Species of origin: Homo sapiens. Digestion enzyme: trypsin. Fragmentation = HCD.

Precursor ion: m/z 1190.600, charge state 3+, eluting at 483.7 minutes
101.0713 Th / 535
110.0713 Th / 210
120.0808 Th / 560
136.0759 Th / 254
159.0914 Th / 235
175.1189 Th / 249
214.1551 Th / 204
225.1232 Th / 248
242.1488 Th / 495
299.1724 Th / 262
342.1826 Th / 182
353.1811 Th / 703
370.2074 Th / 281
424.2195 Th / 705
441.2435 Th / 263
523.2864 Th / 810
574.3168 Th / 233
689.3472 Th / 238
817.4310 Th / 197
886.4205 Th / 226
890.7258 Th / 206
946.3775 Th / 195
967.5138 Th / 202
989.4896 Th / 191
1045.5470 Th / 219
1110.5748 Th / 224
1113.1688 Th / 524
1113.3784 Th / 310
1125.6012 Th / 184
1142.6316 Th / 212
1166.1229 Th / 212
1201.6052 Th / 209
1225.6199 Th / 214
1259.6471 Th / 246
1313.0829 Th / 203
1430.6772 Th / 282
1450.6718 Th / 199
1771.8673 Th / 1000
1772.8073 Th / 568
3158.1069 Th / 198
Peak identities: 101.0713 a1+ | 120.0808 Imm-F | 136.0759 Imm-Y | 159.0914 Imm-W | 214.1551 a2+ | 225.1232 b2-NH3+ | 242.1488 b2+ | 299.1724 int. QAV | 342.1826 int. PML | 353.1811 b3-NH3+ | 370.2074 b3+ | 424.2195 b4-NH3+ | 441.2435 b4+ | 523.2864 b5-NH3+ | 574.3168 y5+ | 689.3472 y6+ | 817.4310 y7+ | 886.4205 y15++ | 989.4896 y9+ | 1430.6772 y12+ | 1450.6718 y25-NH3++
Match: QLQAVLQ[Deamidated]WIAASQFNVPMLYFMGDKDGQLEK
Conf.: less likely, 35%
Could also be: QLQAVLQWIAASQFN[Deamidated]VPMLYFMGDKDGQLEK - less likely, 30%; QLQAVLQWIAASQ[Deamidated]FNVPMLYFMGDKDGQLEK - less likely, 20%; QLQAVLQWIAASQFNVPMLYFMGDKDGQLEK at M+1 - less likely, 5%
From protein: A-kinase anchor protein 4 (AKAP4, Q5JQC9) | Residues: 773-803 | Taxon: Homo sapiens